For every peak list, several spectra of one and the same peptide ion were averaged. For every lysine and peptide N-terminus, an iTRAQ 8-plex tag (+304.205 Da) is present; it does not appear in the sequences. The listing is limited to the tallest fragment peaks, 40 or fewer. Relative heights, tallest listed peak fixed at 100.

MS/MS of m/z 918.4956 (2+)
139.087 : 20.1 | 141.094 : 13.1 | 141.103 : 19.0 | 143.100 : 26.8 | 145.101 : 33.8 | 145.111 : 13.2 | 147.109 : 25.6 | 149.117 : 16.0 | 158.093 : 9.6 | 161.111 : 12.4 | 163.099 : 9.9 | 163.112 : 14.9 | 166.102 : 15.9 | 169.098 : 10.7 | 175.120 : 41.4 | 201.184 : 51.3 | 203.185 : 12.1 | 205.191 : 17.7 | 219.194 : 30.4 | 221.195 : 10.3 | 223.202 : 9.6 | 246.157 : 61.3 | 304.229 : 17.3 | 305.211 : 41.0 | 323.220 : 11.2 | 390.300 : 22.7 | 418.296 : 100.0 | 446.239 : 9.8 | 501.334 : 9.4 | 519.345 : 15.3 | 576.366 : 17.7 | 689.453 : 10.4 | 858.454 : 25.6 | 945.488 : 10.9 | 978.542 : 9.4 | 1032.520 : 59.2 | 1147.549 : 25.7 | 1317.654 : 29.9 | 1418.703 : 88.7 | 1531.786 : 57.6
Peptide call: ITGIDSSPAMIAEAR
Conf.: 0.99
Alternatives: -
Share of listed intensity explained: 60%; Bonds covered: 10 of 14; Source protein: Trans-aconitate 2-methyltransferase (tam, P76145); Organism: Escherichia coli
What each peak is: PA-CO internal 141.103; y1-NH3+ 158.093; PA internal 169.098; y1+ 175.120; y2+ 246.157; cleaved tag 305.211; a1+ 390.300; b1+ 418.296; y4+ 446.239; b2-H2O+ 501.334; b2+ 519.345; b3+ 576.366; b4+ 689.453; y8+ 858.454; y9+ 945.488; b7+ 978.542; y10+ 1032.520; y11+ 1147.549; y13+ 1317.654; y14+ 1418.703

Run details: The sample comes from Escherichia coli. The data were collected using HCD fragmentation.